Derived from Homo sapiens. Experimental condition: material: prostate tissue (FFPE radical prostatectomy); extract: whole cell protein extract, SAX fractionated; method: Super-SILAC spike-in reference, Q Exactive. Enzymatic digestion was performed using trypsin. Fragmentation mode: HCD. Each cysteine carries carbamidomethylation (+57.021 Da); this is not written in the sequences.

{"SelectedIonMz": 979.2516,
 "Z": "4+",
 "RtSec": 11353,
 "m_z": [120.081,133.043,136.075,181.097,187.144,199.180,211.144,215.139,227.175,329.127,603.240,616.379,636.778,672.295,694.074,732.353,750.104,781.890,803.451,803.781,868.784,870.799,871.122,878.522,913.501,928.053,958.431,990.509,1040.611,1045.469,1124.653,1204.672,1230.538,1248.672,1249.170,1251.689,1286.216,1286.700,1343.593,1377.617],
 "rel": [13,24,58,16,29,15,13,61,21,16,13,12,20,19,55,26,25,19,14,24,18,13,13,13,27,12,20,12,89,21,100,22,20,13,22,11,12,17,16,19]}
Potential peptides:
- LLEGDGGPNTGGM(ox)GAYCPAPQVSNDLLLKIKDTVLQR, 60%
Observed mass: 3912.977 Da
Assigned peaks:
  616.379 y5
  878.522 y15++
  928.053 y16++
  1040.611 y18++
  694.074 y18+++
  1124.653 y20++
  750.104 y20+++
  1204.672 y21++
  803.451 y21+++
  1286.216 y22++
  227.175 b2
  1343.593 b15
  199.180 a2
  329.127 CPA internal
  133.043 imm. C(cam)
  136.075 imm. Y
  803.781 y21+++ iso1